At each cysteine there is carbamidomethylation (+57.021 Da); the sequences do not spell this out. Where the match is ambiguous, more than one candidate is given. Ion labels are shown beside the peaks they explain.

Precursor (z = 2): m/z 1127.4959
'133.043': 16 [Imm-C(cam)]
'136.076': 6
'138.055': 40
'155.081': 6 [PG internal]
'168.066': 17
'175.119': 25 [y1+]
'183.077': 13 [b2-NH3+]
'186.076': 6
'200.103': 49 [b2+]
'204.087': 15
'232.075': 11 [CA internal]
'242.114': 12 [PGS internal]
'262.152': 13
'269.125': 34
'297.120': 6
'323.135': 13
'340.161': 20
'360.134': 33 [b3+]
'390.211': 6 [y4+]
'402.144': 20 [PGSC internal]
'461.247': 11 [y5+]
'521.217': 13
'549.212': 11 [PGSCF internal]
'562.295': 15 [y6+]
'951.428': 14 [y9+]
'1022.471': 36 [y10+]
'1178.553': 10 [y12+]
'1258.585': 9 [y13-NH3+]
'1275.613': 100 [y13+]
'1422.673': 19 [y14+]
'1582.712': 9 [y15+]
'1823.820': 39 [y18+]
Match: AQCAPGSCFPGVACTQTASGAR
Certainty: confident
Mods: only the fixed ones
Chemical formula: C90H144N30O32S3
Monoisotopic mass: 2252.9725 Da
Precursor mass error: +2.1 ppm
Explained intensity: 72%
Specificity: one end was not made by the enzyme

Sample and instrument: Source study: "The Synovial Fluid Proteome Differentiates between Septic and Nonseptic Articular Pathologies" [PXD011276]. The sample was taken from Equus caballus. Digestion protease: trypsin. Spectra were acquired on Q Exactive.